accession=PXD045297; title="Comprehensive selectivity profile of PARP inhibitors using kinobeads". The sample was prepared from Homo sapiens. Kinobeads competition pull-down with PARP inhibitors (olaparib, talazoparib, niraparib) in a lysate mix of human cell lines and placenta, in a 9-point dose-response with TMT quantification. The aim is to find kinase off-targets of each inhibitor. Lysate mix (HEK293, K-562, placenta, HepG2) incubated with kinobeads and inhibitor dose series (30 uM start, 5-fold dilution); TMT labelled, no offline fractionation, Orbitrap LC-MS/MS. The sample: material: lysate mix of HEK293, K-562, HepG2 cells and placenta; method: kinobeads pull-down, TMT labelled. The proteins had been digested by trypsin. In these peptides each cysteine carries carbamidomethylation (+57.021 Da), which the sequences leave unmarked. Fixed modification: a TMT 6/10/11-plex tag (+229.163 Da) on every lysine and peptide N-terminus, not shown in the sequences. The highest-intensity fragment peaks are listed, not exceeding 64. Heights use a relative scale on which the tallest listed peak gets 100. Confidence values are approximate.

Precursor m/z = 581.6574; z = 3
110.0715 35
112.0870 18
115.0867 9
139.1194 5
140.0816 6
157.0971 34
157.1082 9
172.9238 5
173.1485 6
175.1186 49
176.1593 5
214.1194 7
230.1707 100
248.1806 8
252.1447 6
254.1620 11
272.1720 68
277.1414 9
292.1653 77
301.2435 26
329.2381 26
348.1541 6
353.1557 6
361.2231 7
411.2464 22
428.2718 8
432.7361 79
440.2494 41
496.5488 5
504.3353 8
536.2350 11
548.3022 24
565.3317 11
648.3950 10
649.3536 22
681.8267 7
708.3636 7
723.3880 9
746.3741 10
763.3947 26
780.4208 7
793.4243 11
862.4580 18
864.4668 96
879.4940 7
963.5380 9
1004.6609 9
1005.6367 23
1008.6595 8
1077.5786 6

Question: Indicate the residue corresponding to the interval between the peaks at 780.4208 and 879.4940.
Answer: Peak-to-peak difference 99.0732; matches valine (V), residue mass 99.0684.

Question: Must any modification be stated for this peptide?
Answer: None to report.

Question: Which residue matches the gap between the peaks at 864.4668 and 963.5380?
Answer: Observed difference: 99.0712. Matching residue: valine (V). Residue mass: 99.0684.

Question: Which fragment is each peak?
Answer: whole tag at 230.1707, b5+ at 864.4668, b5++ at 432.7361, y2+ at 272.1720, y1+ at 175.1186, y7++ at 440.2494, imm(H) at 110.0715, y6-NH3+ at 763.3947, y4-NH3+ at 548.3022, y5-NH3+ at 649.3536, y3-NH3+ at 411.2464, y7-NH3+ at 862.4580, imm(R-NH3) at 112.0870, y4+ at 565.3317, y2-H2O+ at 254.1620, b3+ at 648.3950, y1-H2O+ at 157.1082, b6+ at 963.5380, y3+ at 428.2718, y6+ at 780.4208, internal VN at 214.1194, y7+ at 879.4940, b7+ at 1077.5786, internal NTH at 353.1557

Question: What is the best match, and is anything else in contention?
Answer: RVYTDVNTHRPR 99%

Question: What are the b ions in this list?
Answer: b3, b5, b6 and b7.

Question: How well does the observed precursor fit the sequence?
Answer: The error is -2.0 ppm relative to the theoretical m/z of 581.6586.

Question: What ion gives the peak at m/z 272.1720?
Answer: It is y2+ at m/z 272.1720: the last 2 residues (PR), charge 1+.

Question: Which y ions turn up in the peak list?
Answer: y1, y2, y3, y4, y6 and y7.